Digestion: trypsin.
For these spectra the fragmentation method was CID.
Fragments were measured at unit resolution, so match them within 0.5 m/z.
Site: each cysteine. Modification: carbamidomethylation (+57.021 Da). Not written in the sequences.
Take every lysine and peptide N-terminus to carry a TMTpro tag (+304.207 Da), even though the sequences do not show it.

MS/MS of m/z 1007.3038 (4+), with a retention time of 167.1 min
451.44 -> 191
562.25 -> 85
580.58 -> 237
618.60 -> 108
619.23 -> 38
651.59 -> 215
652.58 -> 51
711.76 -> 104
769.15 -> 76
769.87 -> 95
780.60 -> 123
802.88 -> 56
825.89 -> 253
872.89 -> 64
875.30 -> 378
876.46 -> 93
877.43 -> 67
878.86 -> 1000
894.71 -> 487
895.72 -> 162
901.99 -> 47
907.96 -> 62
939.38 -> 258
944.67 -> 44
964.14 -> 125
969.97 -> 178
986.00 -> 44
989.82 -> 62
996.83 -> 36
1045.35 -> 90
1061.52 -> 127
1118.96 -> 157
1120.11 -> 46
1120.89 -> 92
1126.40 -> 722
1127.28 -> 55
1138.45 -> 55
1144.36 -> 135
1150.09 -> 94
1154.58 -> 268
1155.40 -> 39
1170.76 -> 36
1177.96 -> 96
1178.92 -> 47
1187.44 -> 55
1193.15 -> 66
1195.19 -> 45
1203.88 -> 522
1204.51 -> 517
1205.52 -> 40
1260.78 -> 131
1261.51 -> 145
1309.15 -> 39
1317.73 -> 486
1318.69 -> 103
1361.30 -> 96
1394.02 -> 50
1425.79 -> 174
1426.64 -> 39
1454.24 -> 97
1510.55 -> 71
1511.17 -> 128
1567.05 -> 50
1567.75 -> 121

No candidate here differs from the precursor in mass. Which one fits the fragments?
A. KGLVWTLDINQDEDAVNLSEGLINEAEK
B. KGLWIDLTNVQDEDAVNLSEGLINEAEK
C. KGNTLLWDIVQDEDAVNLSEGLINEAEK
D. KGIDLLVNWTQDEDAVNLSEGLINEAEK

The answer is C. Ion matches (b and y): 22 for A, 22 for B, 24 for C and 21 for D.

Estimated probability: 99%
Interpreted peaks: 451.44 -> y(1)+ | 580.58 -> y(2)+ | 651.59 -> y(3)+ | 780.60 -> y(4)+ | 894.71 -> y(5)+ | 1120.89 -> y(7)+ | 1177.96 -> y(8)+ | 562.25 -> b(5)++ | 618.60 -> b(6)++ | 711.76 -> b(7)++ | 769.15 -> b(8)++ | 825.89 -> b(9)++ | 875.30 -> b(10)++ | 939.38 -> b(11)++ | 996.83 -> b(12)++ | 1061.52 -> b(13)++ | 1118.96 -> b(14)++ | 1154.58 -> b(15)++ | 1203.88 -> b(16)++ | 1260.78 -> b(17)++ | 1454.24 -> b(21)++ | 1510.55 -> b(22)++ | 1567.05 -> b(23)++ | 944.67 -> y(15)-H2O++ | 652.58 -> y(3)+ 13C | 895.72 -> y(5)+ 13C | 1178.92 -> y(8)+ 13C